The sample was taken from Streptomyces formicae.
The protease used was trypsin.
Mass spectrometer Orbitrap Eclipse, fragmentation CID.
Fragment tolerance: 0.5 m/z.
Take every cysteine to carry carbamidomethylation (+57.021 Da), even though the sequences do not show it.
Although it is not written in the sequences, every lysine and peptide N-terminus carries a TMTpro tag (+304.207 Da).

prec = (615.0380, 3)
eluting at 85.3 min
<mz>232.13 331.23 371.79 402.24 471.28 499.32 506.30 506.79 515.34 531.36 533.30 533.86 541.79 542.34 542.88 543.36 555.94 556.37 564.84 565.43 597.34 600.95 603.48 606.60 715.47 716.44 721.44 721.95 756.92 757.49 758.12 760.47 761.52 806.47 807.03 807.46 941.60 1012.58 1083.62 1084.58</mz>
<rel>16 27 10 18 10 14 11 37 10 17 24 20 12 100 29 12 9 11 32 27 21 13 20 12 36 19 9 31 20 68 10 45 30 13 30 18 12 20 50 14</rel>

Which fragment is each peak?
232.13,y2
331.23,y3
402.24,y4
515.34,y5
715.47,y7
1083.62,y11
542.34,y11++
606.60,y12++
531.36,b2
760.47,b4
564.84,b8++
721.44,b11++
756.92,b12++
806.47,b13++
533.30,y11-H2O++
597.34,y12-H2O++
941.60,b6-NH3
499.32,b7-H2O++
555.94,b8-H2O++
716.44,y7 isotope
1084.58,y11 isotope

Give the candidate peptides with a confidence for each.
LITQPTGIAEIAVGR, near certain, 99%